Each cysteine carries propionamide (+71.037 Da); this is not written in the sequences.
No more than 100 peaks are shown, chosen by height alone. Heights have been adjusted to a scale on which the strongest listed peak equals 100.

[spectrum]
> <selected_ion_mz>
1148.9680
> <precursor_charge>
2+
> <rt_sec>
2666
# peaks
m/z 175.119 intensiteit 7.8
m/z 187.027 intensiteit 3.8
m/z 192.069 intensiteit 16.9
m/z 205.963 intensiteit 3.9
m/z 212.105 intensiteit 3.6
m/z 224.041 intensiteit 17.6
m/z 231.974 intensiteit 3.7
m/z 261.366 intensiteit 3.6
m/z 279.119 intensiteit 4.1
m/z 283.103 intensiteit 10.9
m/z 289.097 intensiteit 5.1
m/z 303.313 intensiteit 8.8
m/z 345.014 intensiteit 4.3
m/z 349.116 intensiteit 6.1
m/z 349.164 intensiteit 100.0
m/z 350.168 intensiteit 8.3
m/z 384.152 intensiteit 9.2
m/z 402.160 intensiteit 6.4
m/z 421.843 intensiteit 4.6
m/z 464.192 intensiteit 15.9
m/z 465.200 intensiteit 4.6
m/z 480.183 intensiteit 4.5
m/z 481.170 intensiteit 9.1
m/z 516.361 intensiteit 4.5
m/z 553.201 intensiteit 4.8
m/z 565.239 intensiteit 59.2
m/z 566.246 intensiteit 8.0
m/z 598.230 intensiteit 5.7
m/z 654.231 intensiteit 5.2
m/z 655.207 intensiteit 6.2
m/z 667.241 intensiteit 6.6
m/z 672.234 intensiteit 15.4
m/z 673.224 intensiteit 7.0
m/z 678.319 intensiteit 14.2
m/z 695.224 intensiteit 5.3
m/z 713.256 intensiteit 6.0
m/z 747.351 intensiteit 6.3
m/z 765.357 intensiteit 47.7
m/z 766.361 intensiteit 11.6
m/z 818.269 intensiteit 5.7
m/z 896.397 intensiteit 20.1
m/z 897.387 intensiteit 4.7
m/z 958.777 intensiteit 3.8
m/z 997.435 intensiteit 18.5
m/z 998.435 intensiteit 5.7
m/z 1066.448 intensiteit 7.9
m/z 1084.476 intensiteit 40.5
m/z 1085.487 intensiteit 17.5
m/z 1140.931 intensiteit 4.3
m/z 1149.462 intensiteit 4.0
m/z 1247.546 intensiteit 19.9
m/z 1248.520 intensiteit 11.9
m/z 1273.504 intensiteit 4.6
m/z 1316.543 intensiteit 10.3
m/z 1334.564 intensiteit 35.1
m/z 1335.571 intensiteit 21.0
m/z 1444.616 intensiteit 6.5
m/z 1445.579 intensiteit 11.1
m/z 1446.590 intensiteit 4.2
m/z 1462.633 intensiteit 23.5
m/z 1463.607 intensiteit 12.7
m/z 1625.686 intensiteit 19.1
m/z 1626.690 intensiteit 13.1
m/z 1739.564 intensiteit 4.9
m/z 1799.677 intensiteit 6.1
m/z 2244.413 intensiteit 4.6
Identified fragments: y2 349.16, y4 565.24, y6 765.36, y9 1084.48, y11 1334.56, y12 1462.63, y11 M+1 1335.57, y7 896.40, y10 1247.55, y13 1625.69, y8 997.44, y9 M+1 1085.49, y3 464.19, b6 672.23, y5 678.32, y13 M+1 1626.69, y6 M+1 766.36, b3 283.10, y11-H2O 1316.54, b4 384.15, b5-NH3 481.17, y2 M+1 350.17, y4 M+1 566.25, y1 175.12, y12-H2O 1444.62, y6-H2O 747.35, b6-NH3 655.21, b7-NH3 818.27, y8 M+1 998.44, b6-H2O 654.23, NC internal 289.10, b5-H2O 480.18
Proposed peptides:
- N(-nh3)GQTNCYQSYSTMSITDCR (possible)
- NGQ(-nh3)TNCYQSYSTMSITDCR (unlikely)
- NGQTN(-nh3)CYQSYSTMSITDCR (unlikely)

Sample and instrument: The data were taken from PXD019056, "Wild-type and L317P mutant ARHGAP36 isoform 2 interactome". Source species: Mus musculus. Sample conditions: strain: NIH-3T3; material: fibroblast cells; treatment: retroviral transduction of ARHGAP36-LAP; time: 24 hours after transduction; medium: DMEM with 10% calf serum; extract: LAP tandem affinity purification (anti-GFP and S-protein beads), on-bead digest. The proteins underwent trypsin digestion.